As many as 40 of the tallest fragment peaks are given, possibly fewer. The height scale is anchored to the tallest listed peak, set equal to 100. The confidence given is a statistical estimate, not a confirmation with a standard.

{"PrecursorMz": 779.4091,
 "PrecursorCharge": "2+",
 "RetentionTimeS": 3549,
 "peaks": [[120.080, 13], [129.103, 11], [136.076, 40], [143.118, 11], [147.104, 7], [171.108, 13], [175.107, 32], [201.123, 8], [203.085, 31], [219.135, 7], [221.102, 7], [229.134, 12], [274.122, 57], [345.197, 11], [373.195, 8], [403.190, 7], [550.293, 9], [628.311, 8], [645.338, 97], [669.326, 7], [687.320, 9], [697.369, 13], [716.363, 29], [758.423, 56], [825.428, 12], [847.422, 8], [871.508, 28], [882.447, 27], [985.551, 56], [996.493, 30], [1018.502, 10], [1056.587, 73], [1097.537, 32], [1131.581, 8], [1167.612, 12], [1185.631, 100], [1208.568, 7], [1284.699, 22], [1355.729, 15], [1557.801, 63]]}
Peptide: MAAVEANLLPEMLR [near certain]
Mods: none | Formula: C67H116N18O20S2 | Precursor error: -1.2 ppm | Intensity explained: 56% | Bonds covered: 8 of 13 | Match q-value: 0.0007 | Order taken from the database: M1-A2, P10-R14
Annotation: 645.338 [y5+] | 758.423 [y6+ +L] | 871.508 [y7+ +L] | 985.551 [y8+ +N] | 1056.587 [y9+ +A] | 1185.631 [y10+ +E] | 1284.699 [y11+ +V] | 1355.729 [y12+ +A] | 203.085 [b2+ +MA] | 274.122 [b3+ +A] | 687.320 [b7+] | 628.311 [y5-NH3+] | 1167.612 [y10-H2O+]
Further peaks fit a co-eluting peptide: LGYETNGGAFFLDR [z=2] - 697.369 [y5+] | 825.428 [y7+] | 882.447 [y8+] | 996.493 [y9+] | 1097.537 [y10+]

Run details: The digestion used trypsin.